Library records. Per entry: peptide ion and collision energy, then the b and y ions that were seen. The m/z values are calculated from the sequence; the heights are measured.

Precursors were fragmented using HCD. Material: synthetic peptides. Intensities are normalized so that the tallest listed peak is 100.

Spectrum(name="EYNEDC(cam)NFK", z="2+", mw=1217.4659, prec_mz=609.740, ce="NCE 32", masses=[147.113, 293.113, 294.181, 407.156, 408.224, 568.255, 683.282, 812.324, 926.367], heights=[46, 13, 27, 6, 26, 59, 74, 58, 100], ann=["y1", "b2", "y2", "b3", "y3", "y4", "y5", "y6", "y7"])

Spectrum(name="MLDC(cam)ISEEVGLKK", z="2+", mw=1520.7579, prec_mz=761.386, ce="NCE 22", masses=[147.113, 245.132, 275.208, 360.159, 445.313, 520.189, 544.382, 581.810, 633.273, 639.324, 673.424, 695.866, 889.499, 978.391, 1002.583, 1162.614, 1277.641], heights=[12, 35, 26, 10, 29, 15, 9, 23, 15, 68, 13, 10, 100, 8, 15, 12, 41], ann=["y1", "b2", "y2", "b3", "y4", "b4", "y5", "y10 2+", "b5", "y11 2+", "y6", "y12 2+", "y8", "b8", "y9", "y10", "y11"])

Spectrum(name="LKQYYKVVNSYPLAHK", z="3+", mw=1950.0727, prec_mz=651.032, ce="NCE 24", masses=[147.113, 242.186, 283.176, 284.172, 355.209, 364.708, 370.245, 408.224, 412.737, 462.271, 465.246, 511.805, 514.780, 533.308, 564.314, 565.346, 568.827, 612.343, 628.362, 693.874, 696.372, 709.893, 728.409, 791.425, 798.943, 815.441, 824.466, 834.461, 855.454, 902.991, 919.502, 923.535, 929.484, 1028.552, 1127.621], heights=[6, 30, 3, 5, 3, 1, 10, 1, 1, 3, 2, 7, 2, 3, 3, 30, 3, 5, 6, 10, 3, 10, 6, 30, 2, 8, 2, 3, 100, 6, 2, 3, 16, 5, 3], ann=["y1", "b2", "y5 2+", "y2", "y3", "y6 2+", "b3", "y7 2+", "b6 2+", "b7 2+", "y8 2+", "b8 2+", "y9 2+", "b4", "y10 2+", "y5", "b9 2+", "b10 2+", "y11 2+", "b11 2+", "b5", "y12 2+", "y6", "y13 2+", "b13 2+", "y7", "b6", "b14 2+", "y14 2+", "b15 2+", "y15 2+", "b7", "y8", "y9", "y10"])

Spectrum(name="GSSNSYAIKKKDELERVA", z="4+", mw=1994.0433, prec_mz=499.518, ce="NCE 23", masses=[145.061, 232.093, 443.601, 467.280, 470.240, 474.267, 480.261, 521.635, 544.309, 550.646, 587.351, 588.660, 608.356, 617.671, 636.006, 646.681, 664.898, 700.417, 716.394, 781.949, 825.465, 831.421], heights=[11, 1, 1, 1, 1, 1, 1, 2, 1, 8, 1, 18, 1, 100, 1, 1, 1, 1, 1, 1, 1, 1], ann=["b2", "b3", "y11 3+", "y12 3+", "b13 3+", "y4", "y8 2+", "y13 3+", "y9 2+", "y14 3+", "y5", "y15 3+", "y10 2+", "y16 3+", "b17 3+", "y17 3+", "y11 2+", "y12 2+", "y6", "y13 2+", "y14 2+", "y7"])

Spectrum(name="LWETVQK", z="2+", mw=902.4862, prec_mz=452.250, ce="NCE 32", masses=[147.113, 275.171, 300.171, 374.240, 395.708, 475.287, 604.330, 757.388, 790.409], heights=[18, 24, 27, 14, 6, 26, 100, 3, 56], ann=["y1", "y2", "b2", "y3", "y6 2+", "y4", "y5", "b6", "y6"])